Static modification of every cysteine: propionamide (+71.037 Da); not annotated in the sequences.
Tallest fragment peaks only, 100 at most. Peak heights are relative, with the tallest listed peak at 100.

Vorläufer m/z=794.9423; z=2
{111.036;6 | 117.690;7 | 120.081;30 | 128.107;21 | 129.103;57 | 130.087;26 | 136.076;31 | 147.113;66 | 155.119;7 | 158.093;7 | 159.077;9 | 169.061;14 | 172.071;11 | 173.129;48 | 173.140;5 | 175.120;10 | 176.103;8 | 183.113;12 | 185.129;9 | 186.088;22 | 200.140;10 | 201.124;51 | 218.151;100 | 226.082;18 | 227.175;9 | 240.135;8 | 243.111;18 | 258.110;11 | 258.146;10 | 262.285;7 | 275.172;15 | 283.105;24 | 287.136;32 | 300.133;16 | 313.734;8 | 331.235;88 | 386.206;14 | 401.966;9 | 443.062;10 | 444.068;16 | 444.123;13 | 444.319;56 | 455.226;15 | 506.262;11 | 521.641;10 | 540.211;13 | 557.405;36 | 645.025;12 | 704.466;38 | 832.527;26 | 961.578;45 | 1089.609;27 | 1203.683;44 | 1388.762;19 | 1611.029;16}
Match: VTGQNQEQFLLLAK (firm, 99%)
Intensity explained: 73% | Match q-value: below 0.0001
Assignments: [(147.113, "y1"), (218.151, "y2"), (331.235, "y3"), (444.319, "y4"), (557.405, "y5"), (704.466, "y6"), (832.527, "y7"), (961.578, "y8"), (1203.683, "y10"), (1388.762, "y12"), (201.124, "b2"), (258.146, "b3"), (386.206, "b4"), (129.103, "y1-H2O"), (130.087, "y1-NH3"), (200.140, "y2-H2O"), (183.113, "b2-H2O"), (240.135, "b3-H2O"), (173.129, "a2"), (158.093, "internal-GQ-CO"), (159.077, "internal-TG"), (185.129, "internal-LA"), (186.088, "internal-GQ"), (227.175, "internal-LL"), (243.111, "internal-QN"), (258.110, "internal-QE"), (287.136, "internal-TGQ"), (300.133, "internal-GQN"), (120.081, "imm. F")]

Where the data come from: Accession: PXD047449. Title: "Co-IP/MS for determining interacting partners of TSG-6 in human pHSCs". The sample was sourced from Homo sapiens. Conditions of this sample: material: primary hepatic stellate cells; treatment: recombinant His-tagged TSG-6; time: 2 h; extract: anti-His tag co-immunoprecipitation. enzyme=trypsin. Acquisition: HCD on Orbitrap Fusion.